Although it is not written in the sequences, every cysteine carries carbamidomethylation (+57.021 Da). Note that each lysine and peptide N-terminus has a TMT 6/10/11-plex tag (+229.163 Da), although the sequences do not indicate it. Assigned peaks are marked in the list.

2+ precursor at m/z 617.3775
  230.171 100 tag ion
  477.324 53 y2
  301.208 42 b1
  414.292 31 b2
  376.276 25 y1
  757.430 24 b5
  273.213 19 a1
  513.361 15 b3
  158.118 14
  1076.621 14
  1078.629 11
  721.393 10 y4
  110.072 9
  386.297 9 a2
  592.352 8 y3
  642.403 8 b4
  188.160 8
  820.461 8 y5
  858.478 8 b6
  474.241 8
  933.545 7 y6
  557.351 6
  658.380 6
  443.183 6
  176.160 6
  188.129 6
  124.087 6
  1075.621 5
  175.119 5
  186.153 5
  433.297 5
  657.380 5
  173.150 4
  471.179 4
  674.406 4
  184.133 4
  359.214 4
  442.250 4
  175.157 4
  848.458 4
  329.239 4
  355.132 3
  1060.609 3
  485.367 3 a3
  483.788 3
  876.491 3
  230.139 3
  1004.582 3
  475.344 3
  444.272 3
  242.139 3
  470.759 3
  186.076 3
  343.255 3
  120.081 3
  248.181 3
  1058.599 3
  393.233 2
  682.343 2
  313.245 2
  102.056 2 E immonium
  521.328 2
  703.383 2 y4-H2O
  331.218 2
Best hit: ALVEDTK (0.99)
Modified residues: only the fixed ones; Calculated monoisotopic mass: 1232.7382 Da; Mass error: +1.8 ppm; Share of listed intensity explained: 63%; Bonds covered: 6 of 6; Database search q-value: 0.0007; Species: Mus musculus; Observed mass: 1232.740 Da; Stretches of unproven order: none

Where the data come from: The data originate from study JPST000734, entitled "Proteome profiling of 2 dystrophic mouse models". The sample under study is from Mus musculus. Conditions of this sample: strain: C57BL/6 background; material: tibialis anterior muscle; health: mixed: healthy and Duchenne muscular dystrophy models; multiplexed genotypes: wild type, mdx, mdx52 (3 mice each); fraction: IEF fraction 42. Enzyme used for proteolysis: trypsin. How were the spectra acquired? On Q Exactive, using HCD.